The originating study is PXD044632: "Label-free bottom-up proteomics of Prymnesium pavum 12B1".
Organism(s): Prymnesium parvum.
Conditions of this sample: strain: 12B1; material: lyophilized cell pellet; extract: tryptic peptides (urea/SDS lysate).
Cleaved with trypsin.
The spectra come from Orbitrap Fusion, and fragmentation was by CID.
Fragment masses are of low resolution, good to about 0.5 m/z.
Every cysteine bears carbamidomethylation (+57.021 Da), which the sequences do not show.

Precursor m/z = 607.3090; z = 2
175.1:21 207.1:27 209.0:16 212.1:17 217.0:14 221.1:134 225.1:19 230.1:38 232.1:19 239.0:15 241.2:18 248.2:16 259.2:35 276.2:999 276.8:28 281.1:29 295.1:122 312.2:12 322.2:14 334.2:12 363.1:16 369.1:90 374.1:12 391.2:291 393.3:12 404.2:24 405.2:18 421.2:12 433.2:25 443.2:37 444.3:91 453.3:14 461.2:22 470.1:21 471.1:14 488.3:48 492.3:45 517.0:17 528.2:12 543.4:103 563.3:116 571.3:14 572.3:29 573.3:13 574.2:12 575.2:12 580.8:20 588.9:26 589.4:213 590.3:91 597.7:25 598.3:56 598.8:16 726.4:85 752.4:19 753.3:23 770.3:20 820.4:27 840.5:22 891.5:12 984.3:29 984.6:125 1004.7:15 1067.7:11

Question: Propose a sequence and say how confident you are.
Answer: TQGSNPNAPVTK
How sure: firm

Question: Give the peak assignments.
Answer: 230.1: b(2) | 259.2: a(3) | 444.3: y(4) | 470.1: b(5)-H2O | 488.3: b(5) | 598.3: precursor-H2O 2+ | 726.4: y(7) | 753.3: b(8)-NH3 | 770.3: b(8) | 840.5: y(8) | 984.6: y(10)

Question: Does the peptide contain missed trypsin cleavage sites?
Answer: No.